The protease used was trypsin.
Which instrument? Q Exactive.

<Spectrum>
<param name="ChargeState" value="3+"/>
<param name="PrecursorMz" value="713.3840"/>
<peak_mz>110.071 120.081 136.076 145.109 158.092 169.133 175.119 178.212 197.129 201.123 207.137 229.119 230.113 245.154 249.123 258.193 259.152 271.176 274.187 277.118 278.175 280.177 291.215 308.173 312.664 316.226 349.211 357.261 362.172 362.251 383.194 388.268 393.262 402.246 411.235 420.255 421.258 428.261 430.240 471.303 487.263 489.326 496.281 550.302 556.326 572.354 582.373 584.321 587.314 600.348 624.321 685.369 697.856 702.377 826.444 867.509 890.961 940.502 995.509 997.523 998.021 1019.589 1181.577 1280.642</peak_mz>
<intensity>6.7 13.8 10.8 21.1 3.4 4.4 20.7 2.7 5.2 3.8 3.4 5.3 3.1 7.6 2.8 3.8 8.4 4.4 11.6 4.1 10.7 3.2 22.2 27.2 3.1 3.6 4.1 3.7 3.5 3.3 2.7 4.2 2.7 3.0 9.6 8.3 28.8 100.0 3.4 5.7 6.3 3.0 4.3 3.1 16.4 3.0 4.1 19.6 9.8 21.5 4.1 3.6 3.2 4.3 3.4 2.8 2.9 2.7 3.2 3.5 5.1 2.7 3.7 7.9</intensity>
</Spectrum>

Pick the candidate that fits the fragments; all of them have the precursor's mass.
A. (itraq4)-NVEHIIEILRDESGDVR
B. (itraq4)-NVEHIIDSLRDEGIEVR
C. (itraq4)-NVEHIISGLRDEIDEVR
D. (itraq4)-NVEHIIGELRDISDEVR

Answer: B
Looking at matched b and y ions, we get 9 for A, 11 for B, 9 for C and 9 for D.

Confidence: near certain, 99%
Assignments: 110.071 = H immonium; 145.109 = cleaved tag; 158.092 = y1-NH3; 175.119 = y1; 259.152 = b1; 274.187 = y2; 312.664 = b4 2+; 487.263 = b3; 587.314 = y10 2+; 624.321 = b4; 702.377 = y6; 826.444 = y14 2+; 890.961 = y15 2+; 940.502 = y16 2+